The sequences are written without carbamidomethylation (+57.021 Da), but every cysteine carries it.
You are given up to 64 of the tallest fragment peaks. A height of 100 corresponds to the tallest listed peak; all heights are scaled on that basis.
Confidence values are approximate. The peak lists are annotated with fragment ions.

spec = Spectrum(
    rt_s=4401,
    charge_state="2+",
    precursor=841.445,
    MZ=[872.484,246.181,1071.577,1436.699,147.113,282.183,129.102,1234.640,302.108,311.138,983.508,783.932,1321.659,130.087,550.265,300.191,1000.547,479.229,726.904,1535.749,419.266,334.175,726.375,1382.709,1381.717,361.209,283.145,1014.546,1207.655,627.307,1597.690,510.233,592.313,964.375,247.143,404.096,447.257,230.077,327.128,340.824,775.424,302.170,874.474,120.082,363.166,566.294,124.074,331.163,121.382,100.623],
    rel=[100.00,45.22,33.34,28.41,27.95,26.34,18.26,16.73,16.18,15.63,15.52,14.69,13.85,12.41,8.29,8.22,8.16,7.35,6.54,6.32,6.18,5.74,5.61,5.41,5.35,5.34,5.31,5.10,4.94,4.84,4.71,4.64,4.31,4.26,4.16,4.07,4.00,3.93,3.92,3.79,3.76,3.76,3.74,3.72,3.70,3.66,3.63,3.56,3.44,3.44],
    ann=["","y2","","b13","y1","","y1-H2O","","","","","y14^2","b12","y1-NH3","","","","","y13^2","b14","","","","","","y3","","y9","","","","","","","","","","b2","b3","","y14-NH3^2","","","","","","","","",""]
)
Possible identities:
1. DNPLLDRPLTADDVK: 0.90
PTMs: none; Calculated mass: 1680.8683 Da; Explained intensity: 35%; Cleavages seen: 7 of 14; Source protein: Probable phosphoketolase (BSQ49_05445, A0A3Q8CC37); Location: 33-47; Protein's organism: Liquorilactobacillus hordei; Measured neutral mass: 1680.875 Da; Order not fixed by the main ion series: L4-D6, R7-D12
Apparently also in the isolation window: LSVFYAQPSQSQVVK (2+, m/z 840.95): b3 300.191, b4 447.257, y8 872.484, y9 1000.547, y10 1071.577, y11 1234.640, y12 1381.717

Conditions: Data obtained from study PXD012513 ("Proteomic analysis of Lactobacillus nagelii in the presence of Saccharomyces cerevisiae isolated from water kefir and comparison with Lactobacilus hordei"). Enzyme: trypsin. The fragmentation method was HCD, and the measurements were made on Q Exactive HF.